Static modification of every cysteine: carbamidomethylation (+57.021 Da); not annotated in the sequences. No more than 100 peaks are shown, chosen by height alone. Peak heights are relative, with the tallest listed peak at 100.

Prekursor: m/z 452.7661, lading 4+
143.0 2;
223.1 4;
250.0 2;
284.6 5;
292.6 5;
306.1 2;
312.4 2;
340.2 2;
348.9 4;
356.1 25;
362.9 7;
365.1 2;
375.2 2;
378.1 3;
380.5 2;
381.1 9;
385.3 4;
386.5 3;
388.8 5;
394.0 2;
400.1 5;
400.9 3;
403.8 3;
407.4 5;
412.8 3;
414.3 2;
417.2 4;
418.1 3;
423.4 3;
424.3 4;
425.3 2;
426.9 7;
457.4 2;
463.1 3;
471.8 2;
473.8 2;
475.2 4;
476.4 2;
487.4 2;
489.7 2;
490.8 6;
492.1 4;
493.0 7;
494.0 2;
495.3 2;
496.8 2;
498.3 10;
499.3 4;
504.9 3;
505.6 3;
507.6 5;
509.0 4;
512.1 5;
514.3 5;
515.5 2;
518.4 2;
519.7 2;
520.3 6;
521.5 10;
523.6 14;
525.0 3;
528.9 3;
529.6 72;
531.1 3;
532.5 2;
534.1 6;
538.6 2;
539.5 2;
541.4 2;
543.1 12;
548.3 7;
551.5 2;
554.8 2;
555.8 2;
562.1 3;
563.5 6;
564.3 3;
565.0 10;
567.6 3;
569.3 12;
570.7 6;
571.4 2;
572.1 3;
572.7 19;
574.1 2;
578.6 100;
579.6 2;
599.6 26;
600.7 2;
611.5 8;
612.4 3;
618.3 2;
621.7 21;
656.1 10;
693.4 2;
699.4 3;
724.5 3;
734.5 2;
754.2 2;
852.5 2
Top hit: DRLLLLQKGGKTVYFG
Posterior probability: 99%
Modified residues: none | Molecular formula: C84H138N22O22 | Calculated monoisotopic mass: 1807.0356 Da | Mass error: -0.2 ppm | Backbone bonds with an ion: 8 of 15
Marked peaks:
y2: 223.1
b3: 385.3
b4: 498.3
b4 M+1: 499.3
b14^3: 529.6
y10^2: 543.1
y15^3: 565.0
b15^3: 578.6
y11^2: 599.6
b5: 611.5
b5 M+1: 612.4
y12^2: 656.1
b6: 724.5
b7: 852.5

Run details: Biological source: Schizosaccharomyces pombe OY26. Enzymatic digestion was performed using Asp-N. The instrument was LTQ Orbitrap Elite, and the fragmentation method was CID. Fragments were measured at unit resolution, so match them within 0.5 m/z.